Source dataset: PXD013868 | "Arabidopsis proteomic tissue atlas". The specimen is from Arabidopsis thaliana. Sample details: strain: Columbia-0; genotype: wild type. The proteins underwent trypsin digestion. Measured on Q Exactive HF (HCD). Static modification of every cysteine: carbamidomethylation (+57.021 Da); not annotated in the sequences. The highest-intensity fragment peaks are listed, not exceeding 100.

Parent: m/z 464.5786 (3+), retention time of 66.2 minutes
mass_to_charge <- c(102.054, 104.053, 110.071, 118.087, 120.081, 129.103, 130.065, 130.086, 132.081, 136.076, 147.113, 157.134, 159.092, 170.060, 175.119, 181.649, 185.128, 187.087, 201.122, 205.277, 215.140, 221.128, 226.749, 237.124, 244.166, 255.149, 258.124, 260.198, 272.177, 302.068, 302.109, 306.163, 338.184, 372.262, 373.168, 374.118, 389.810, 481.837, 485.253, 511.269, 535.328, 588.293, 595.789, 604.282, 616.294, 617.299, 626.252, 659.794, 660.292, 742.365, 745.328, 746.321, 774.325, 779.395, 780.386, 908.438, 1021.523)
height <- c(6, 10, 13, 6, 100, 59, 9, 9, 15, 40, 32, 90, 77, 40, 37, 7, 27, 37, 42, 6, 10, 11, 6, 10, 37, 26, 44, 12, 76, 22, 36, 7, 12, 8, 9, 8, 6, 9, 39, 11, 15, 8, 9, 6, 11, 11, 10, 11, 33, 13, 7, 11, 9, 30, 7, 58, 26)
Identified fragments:
147.113,y1
244.166,y2
372.262,y3
535.328,y4
779.395,y6
908.438,y7
1021.523,y8
511.269,y8²⁺
185.128,b2
129.103,y1-H2O
130.086,y1-NH3
595.789,y9-NH3²⁺
157.134,a2
374.118,int. EDE
102.054,Imm-E
136.076,Imm-Y
159.092,Imm-W
Matches:
* LAWIEDEYKPK (confidence 0.99)
Chemical formula: C66H98N14O19
Intensity explained: 41%
Cleavages seen: 8 of 10
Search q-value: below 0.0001
Observed mass: 1390.714 Da